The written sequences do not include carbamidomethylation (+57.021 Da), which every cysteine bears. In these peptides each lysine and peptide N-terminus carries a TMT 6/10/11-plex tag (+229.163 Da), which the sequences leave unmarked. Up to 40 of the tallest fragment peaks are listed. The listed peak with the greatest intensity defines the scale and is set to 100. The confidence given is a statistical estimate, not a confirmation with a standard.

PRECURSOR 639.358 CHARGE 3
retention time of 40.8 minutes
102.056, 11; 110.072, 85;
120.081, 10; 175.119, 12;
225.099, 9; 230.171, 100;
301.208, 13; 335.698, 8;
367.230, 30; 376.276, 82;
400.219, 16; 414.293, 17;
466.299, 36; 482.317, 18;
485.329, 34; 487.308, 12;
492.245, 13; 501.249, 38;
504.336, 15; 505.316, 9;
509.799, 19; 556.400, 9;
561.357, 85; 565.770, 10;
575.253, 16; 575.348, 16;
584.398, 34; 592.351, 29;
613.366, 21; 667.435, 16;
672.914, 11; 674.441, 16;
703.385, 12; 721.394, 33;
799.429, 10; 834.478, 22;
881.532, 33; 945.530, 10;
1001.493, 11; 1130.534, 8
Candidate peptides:
  ALAVM[Oxidation]VDHLESEK (confidence 0.99)
Intensity explained: 58%
Backbone bonds with an ion: 10 of 12
Source protein: Cytoskeleton-associated protein 5 (Ckap5, A2AGT5)
Precursor neutral mass: 1915.052 Da
Stretches of unproven order: M5-D7
Fragment ions: imm E = 102.06, imm H = 110.07, tag ion = 230.17, b1+ = 301.21, y1+ = 376.28, b2+ = 414.29, b3+ = 485.33, y2-H2O+ = 487.31, y2+ = 505.32, a4+ = 556.40, b4+ = 584.40, y3+ = 592.35, b5-CH4SO+ = 667.44, y4-H2O+ = 703.39, y4+ = 721.39, y12-H2O++ = 799.43, y5+ = 834.48, b7-CH4SO+ = 881.53, b7+ = 945.53

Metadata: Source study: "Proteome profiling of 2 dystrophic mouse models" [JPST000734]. Organism(s): Mus musculus. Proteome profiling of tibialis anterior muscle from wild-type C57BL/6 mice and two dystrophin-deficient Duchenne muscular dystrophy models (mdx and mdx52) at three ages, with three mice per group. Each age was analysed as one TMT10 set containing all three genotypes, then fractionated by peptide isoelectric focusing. Sample details: strain: C57BL/6 background; material: tibialis anterior muscle; health: mixed: healthy and Duchenne muscular dystrophy models; time: 16 weeks of age; multiplexed genotypes: wild type, mdx, mdx52 (3 mice each); fraction: IEF fraction 64. Protease: trypsin. Instrument and fragmentation method: Q Exactive, HCD.